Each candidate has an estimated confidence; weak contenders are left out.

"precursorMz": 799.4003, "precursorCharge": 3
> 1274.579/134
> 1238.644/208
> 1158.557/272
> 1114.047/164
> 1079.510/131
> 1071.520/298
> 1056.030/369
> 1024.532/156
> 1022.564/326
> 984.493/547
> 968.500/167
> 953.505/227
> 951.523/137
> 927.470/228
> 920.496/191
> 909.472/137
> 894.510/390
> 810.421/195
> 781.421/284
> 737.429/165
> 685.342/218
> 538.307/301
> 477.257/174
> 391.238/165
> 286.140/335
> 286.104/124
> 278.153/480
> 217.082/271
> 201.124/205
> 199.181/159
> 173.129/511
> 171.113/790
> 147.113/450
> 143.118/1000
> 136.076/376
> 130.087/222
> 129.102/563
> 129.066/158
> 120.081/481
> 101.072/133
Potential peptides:
* GLDPERIIGATDSSGELM[+15.9949]FLMK: 99%
Modifications: oxidation on M18
Calculated mass: 2395.1763 Da
Explained intensity: 74%
Bond coverage: 15 of 21
Protein match: Chromobox protein homolog 3 (CBX3, Q13185)
Protein positions: 120-141
Organism: Homo sapiens
Order not shown by the fragments: G1-L2, P4-I7, T11-D12, E16-L17
Annotated peaks:
  143.118 a(2)
  171.113 b(2)
  129.102 y(1)-H2O
  984.493 y(8)
  120.081 immonium F
  278.153 y(2)
  147.113 y(1)
  894.510 b(8)
  1056.030 y(19)++
  286.140 b(3)
  1022.564 b(10)
  538.307 y(4)
  1071.520 y(9)
  781.421 b(7)
  1158.557 y(10)
  217.082 internal TD
  927.470 y(7)
  130.087 y(1)-NH3
  685.342 y(5)
  1238.644 b(12)
  920.496 y(8)-CH4SO
  391.238 y(3)
  129.066 internal GA
  951.523 b(9)
  101.072 internal GA-CO

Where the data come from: The sample originates from Homo sapiens. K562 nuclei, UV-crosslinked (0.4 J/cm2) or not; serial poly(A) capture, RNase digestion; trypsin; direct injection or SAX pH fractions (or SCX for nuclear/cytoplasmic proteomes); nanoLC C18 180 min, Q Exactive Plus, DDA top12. Conditions of this sample: strain: K562; material: nuclear fraction; extract: total protein; method: nanoLC-MS/MS Q Exactive Plus, data-dependent. The protease used was trypsin. Ion dissociation was performed by HCD.